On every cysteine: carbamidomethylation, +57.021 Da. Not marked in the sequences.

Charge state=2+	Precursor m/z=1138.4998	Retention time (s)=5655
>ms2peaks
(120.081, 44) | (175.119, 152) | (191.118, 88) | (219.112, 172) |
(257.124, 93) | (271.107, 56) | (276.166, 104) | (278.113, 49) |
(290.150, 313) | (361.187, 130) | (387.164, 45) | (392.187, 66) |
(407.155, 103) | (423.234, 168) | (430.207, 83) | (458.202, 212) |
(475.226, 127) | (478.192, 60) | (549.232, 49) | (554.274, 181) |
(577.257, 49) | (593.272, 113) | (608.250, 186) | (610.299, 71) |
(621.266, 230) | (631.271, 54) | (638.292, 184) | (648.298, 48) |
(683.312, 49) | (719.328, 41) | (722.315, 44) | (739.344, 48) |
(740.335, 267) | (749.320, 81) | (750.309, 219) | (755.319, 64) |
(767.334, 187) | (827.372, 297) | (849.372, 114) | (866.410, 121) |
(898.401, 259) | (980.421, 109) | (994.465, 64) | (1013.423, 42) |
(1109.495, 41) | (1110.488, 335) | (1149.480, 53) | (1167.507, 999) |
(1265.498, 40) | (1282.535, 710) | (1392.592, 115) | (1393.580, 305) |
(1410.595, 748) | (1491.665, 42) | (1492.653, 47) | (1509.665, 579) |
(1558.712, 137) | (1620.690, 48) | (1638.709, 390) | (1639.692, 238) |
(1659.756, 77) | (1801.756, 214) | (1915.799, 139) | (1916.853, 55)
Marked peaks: y1 175.119 | y2 276.166 | y3 423.234 | y4 554.274 | y5 683.312 | y6 740.335 | y7 827.372 | y8 898.401 | y9 1013.423 | y10 1110.488 | y11 1167.507 | y12 1282.535 | y13 1410.595 | y14 1509.665 | y15 1638.709 | y16 1801.756 | y17 1915.799 | b2 219.112 | b3 290.150 | b4 361.187 | b5 475.226 | b6 638.292 | b7 767.334 | b8 866.410 | b9 994.465 | b10 1109.495 | y6-H2O 722.315 | y12-NH3 1265.498 | y13-H2O 1392.592 | y13-NH3 1393.580 | y14-H2O 1491.665 | y14-NH3 1492.653 | y15-H2O 1620.690 | b5-NH3 458.202 | b6-NH3 621.266 | b7-H2O 749.320 | b7-NH3 750.309 | b8-NH3 849.372 | b11-NH3 1149.480 | a2 191.118 | a6 610.299 | a7 739.344 | internal-AAN 257.124 | internal-NY 278.113 | internal-NYE 407.155 | internal-ANYE 478.192 | immonium F 120.081
Best candidate: AFAANYEVQDGPDASGEMFTR
Estimated probability: 99%
Other possibilities: none close
PTMs: none | Calculated monoisotopic mass: 2274.9852 Da | Share of listed intensity explained: 86% | Cleavages seen: 19 of 20 | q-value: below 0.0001 | Precursor neutral mass: 2274.985 Da | Order not fixed by the main ion series: A1-F2

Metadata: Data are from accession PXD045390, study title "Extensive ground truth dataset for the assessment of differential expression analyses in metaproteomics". The digesting enzyme was trypsin. Run on Orbitrap Exploris 480, fragmented with HCD.